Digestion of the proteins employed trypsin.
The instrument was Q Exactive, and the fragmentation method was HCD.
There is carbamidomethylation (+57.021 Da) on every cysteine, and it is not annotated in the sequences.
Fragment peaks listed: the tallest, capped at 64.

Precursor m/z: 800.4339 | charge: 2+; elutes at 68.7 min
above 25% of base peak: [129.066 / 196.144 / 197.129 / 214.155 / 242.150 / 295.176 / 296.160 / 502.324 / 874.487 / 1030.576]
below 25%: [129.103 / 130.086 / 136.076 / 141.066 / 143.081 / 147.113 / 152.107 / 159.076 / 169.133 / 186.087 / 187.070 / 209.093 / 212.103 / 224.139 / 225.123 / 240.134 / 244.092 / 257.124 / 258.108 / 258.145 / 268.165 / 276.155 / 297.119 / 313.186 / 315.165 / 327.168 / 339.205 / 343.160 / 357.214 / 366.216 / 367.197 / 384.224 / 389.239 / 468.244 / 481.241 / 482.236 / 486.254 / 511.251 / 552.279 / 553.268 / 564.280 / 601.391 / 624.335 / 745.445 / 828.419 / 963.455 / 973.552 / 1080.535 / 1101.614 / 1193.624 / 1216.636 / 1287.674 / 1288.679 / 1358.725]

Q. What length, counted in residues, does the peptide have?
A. Length: 16 residues.

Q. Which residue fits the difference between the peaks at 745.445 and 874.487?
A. The gap is 129.042, which matches glutamate (E), residue mass 129.043.

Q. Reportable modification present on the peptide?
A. Yes, namely deamidation on N5.

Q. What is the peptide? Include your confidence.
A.
1. QIAAN[Deamidated]AGVEGSVIIEK 99%

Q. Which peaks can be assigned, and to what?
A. 214.155 = a2; 296.160 = b3-NH3; 1030.576 = y10; 242.150 = b2; 502.324 = y4; 129.066 = internal AG; 295.176 = b3-H2O; 874.487 = y8; 276.155 = y2; 313.186 = b3; 1216.636 = y12; 389.239 = y3; 1101.614 = y11; 745.445 = y7; 224.139 = b2-H2O; 1358.725 = y14; 258.145 = y2-H2O; 481.241 = b5-H2O; 147.113 = y1; 129.103 = y1-H2O; 367.197 = b4-NH3; 258.108 = internal AAN[Deamidated]; 225.123 = b2-NH3; 366.216 = b4-H2O; 1288.679 = y13 iso1; 552.279 = b6-H2O; 384.224 = b4; 1287.674 = y13; 973.552 = y9; 601.391 = y5; 159.076 = internal AN[Deamidated]-CO; 130.086 = y1-NH3; 244.092 = internal N[Deamidated]AG; 343.160 = internal N[Deamidated]AGV; 1080.535 = b12-H2O; 1193.624 = b13-H2O; 187.070 = internal AN[Deamidated]; 357.214 = internal GSVI; 143.081 = internal AA